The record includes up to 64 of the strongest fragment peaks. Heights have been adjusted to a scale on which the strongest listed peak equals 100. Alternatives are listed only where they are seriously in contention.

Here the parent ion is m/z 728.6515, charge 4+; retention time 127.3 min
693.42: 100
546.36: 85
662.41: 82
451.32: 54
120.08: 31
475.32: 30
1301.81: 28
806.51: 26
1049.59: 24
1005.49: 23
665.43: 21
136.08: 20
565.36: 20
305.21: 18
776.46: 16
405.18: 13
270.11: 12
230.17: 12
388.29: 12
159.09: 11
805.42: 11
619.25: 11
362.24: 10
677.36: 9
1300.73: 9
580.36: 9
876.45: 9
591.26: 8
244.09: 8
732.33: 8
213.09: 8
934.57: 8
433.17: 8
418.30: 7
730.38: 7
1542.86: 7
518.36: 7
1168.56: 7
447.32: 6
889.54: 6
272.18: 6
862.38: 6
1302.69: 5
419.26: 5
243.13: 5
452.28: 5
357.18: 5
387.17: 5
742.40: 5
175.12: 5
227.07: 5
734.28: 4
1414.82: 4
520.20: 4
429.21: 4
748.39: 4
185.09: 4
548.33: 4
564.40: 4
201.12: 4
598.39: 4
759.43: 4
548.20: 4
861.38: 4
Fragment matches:
451.32  y1
565.36  y2
662.41  y3
776.46  y4
889.54  y5
362.24  b1
475.32  b2
546.36  b3
693.42  b4
806.51  b5
934.57  b6
1049.59  b7
548.33  y2-NH3
759.43  y4-NH3
447.32  a2
518.36  a3
665.43  a4
185.09  internal-DP-CO
213.09  internal-DP
243.13  internal-IE
244.09  internal-QD
270.11  internal-PDG
357.18  internal-IQD
429.21  internal-WIE
433.17  internal-PDGY
619.25  internal-PDGYW
732.33  internal-PDGYWI
120.08  Imm-F
136.08  Imm-Y
159.09  Imm-W
305.21  whole tag
Rank 1: (+304.21)-GLAFIQDPDGYWIEILNPNK(+304.21)
Chance of being right: 99%
Modified residues: a TMTpro tag on the N-terminus and a TMTpro tag on K20 | Formula: C124[13C]14H209N27[15N]4O37 | Theoretical neutral mass: 2910.5777 Da | Mass error: -0.3 ppm | Matched intensity: 72% | From protein: Lactoylglutathione lyase (Glo1, Q9CPU0) | Residues: 160-179 | Species: Mus musculus | Observed mass: 2910.577 Da | Residues whose order the peaks leave open: P8-I15
Likely interfering peptide: (+304.21)-WGEAGAEYVVESTGVFTTM(+15.99)EK(+304.21) (4+, m/z 729.62): y2 580.36, b3 677.36, b4 748.39, b5 805.42, b6 876.45, b7 1005.49, b8 1168.56

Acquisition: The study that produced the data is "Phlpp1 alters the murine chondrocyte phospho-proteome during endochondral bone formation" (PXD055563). Source species: Mus musculus. Experimental condition: material: chondrocytes; extract: total protein (unenriched); fraction: 01. Protein digestion was performed with trypsin. Mass spectrometer: Orbitrap Fusion Lumos.